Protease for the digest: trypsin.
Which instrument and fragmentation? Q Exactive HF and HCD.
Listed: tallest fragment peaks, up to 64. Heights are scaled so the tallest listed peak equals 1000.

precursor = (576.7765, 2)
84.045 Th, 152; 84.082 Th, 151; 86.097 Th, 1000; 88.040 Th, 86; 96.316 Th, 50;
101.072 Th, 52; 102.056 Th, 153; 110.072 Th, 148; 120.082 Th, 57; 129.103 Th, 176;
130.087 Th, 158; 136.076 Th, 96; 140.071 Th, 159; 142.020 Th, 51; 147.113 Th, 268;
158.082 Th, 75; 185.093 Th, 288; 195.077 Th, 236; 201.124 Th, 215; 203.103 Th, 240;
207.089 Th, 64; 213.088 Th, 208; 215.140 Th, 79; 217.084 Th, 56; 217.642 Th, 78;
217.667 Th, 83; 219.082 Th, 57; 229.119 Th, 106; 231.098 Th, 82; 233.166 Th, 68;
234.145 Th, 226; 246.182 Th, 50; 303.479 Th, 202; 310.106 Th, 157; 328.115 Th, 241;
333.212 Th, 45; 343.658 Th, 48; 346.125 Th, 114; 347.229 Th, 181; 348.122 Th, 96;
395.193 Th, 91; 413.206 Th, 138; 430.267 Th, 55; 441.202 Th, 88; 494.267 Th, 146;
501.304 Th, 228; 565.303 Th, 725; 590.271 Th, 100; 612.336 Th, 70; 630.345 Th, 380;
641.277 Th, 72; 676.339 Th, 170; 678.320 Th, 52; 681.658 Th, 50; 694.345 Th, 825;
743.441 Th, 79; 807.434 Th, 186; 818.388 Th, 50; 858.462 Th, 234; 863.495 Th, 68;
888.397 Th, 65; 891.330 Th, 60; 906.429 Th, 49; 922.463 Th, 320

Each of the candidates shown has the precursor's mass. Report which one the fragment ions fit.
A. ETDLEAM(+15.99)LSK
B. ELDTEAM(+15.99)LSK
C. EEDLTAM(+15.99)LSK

(A)
How many b and y ions does each candidate match? 10 for A, 6 for B and 5 for C.

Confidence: 99%
Fragment assignments: 84.045 = imm E-H2O | 84.082 = imm K-NH3 | 86.097 = imm L/I | 88.040 = imm D | 102.056 = a1 | 129.103 = y1-H2O | 130.087 = y1-NH3 | 147.113 = y1 | 201.124 = internal-LS | 203.103 = a2 | 213.088 = b2-H2O | 217.084 = internal-TD | 219.082 = internal-AM(+15.99) | 229.119 = internal-DL | 231.098 = b2 | 234.145 = y2 | 328.115 = b3-H2O | 346.125 = b3 | 347.229 = y3 | 348.122 = internal-EAM(+15.99) | 430.267 = y4-CH4SO | 441.202 = b4-H2O | 494.267 = y4 | 501.304 = y5-CH4SO | 565.303 = y5 | 630.345 = y6-CH4SO | 641.277 = b6-H2O | 676.339 = y6-H2O | 694.345 = y6 | 807.434 = y7 | 858.462 = y8-CH4SO | 922.463 = y8